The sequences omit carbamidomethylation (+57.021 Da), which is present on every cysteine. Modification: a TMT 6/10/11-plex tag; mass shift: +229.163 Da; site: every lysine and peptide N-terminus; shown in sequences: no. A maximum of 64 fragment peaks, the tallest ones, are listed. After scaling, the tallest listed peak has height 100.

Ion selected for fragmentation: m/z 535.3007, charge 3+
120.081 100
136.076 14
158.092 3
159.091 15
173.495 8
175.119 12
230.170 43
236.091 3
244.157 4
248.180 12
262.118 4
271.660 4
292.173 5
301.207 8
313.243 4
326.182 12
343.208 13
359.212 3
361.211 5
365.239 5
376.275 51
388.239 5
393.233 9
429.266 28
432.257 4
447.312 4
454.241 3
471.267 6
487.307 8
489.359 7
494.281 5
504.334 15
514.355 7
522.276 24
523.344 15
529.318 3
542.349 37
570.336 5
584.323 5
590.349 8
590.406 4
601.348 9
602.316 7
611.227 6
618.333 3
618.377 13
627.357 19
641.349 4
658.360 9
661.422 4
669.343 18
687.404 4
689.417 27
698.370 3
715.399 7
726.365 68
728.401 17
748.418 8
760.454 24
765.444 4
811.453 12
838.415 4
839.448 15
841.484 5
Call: YEFGIFNQK [almost certain]
Formula: C71[13C]8H116N14[15N]2O19
Monoisotopic mass: 1602.8812 Da
Precursor error: -0.6 ppm
Cleavages seen: 8 of 8
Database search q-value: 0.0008
Neutral mass: 1602.880 Da
Residues the ladder does not order: none
Annotation:
  120.081 imm F
  726.365 b4
  376.275 y1
  230.170 intact tag
  522.276 b2
  669.343 b3
  504.334 y2
  839.448 b5
  136.076 imm Y
  618.377 y3
  811.453 a5
  601.348 y3-NH3
  393.233 b1
  487.307 y2-NH3
  748.418 y4-NH3
  365.239 a1
  494.281 a2
  641.349 a3
  262.118 internal FN
  765.444 y4
  244.157 y2-NH3²⁺
  698.370 a4

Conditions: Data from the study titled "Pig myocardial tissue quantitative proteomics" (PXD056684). The sample was taken from Sus scrofa domesticus. Recorded for this sample: strain: Large White; material: myocardial tissue. Digestion protease: trypsin. Setup: Orbitrap Fusion, HCD.